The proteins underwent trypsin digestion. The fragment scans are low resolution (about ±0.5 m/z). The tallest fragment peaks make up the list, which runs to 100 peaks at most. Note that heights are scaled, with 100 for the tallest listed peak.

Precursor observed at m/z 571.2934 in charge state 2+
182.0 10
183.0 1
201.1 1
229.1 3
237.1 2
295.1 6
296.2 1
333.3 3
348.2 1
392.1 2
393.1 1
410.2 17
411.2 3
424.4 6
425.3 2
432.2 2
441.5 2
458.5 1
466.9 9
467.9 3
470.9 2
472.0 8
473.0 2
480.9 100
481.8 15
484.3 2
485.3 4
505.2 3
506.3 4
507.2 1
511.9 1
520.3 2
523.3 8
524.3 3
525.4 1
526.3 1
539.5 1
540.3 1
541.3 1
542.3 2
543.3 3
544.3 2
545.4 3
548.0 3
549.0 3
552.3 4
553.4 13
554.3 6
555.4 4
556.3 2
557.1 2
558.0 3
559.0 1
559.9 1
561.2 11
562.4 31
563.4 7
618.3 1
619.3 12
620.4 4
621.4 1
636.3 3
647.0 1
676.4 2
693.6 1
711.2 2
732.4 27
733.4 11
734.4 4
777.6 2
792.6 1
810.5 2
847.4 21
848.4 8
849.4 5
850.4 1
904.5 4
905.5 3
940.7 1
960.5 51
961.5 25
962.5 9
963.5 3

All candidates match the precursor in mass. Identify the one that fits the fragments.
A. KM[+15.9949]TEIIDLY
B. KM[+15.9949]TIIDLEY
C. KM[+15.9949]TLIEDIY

Result: A, KM[+15.9949]TEIIDLY. The counts of b and y ions that match are 12 for A, 5 for B and 9 for C.

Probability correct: 99%
Peak labels: y1 (182.0), y2 (295.1), y3 (410.2), y3 M+1 (411.2), b8++ (480.9), y4-H2O (505.2), b4 (506.3), b4 M+1 (507.2), y4 (523.3), y4 M+1 (524.3), prec-H2O++ (562.4), b5 (619.3), b5 M+1 (620.4), y5 (636.3), b6 (732.4), b6 M+1 (733.4), b7 (847.4), b7 M+1 (848.4), b8 (960.5), b8 M+1 (961.5)